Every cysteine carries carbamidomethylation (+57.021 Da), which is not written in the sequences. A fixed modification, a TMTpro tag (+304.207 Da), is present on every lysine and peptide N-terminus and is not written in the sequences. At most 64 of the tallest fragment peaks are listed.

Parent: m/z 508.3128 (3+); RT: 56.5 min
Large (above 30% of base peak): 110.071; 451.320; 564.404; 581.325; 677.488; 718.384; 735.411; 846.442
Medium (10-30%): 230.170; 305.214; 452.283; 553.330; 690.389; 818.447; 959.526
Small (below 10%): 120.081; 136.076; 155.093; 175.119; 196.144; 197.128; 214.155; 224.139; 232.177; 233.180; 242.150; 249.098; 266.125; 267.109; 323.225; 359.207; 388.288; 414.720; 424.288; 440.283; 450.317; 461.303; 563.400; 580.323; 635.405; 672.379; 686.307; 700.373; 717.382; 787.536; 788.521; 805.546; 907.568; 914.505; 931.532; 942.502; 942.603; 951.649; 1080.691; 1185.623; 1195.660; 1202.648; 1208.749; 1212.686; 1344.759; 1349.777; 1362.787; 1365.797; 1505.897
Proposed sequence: FEHQLIK
Estimated probability: 99%
Other contenders: none found
Modifications: only the fixed ones | Theoretical neutral mass: 1521.9164 Da | Precursor error: +0.1 ppm | Share of listed intensity explained: 78% | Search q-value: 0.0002 | Source protein: General transcription factor IIIC subunit 4 (Gtf3c4, A0A8I6AGY8) | Position in protein: 457-463 | Protein's organism: Rattus norvegicus | Order not shown by the fragments: none
Peak labels: H immonium (110.07), F immonium (120.08), int(QL-CO) (214.16), int(QL) (242.15), int(EH-H2O) (249.10), int(HQ) (266.13), int(EH) (267.11), intact tag (305.21), b4-H2O++ (414.72), a1 (424.29), y1 (451.32), b1 (452.28), a2 (553.33), y2 (564.40), b2 (581.33), y3 (677.49), a3 (690.39), b3-H2O (700.37), b3 (718.38), y4-H2O (787.54), y4-NH3 (788.52), y4 (805.55), a4 (818.45), b4 (846.44), a5 (931.53), b5-NH3 (942.50), y5 (942.60), b5 (959.53)

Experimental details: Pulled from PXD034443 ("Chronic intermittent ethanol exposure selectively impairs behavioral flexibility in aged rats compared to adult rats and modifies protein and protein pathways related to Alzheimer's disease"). The sample originates from Rattus norvegicus. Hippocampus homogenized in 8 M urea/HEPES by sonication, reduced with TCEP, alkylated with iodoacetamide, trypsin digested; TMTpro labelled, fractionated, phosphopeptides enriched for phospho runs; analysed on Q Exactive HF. Sample details: material: hippocampus; time: young adult (8 weeks old at start); tmt mix: ethanol gavage and water gavage rats; fraction: 9. The proteins had been digested by trypsin. Run on Q Exactive HF.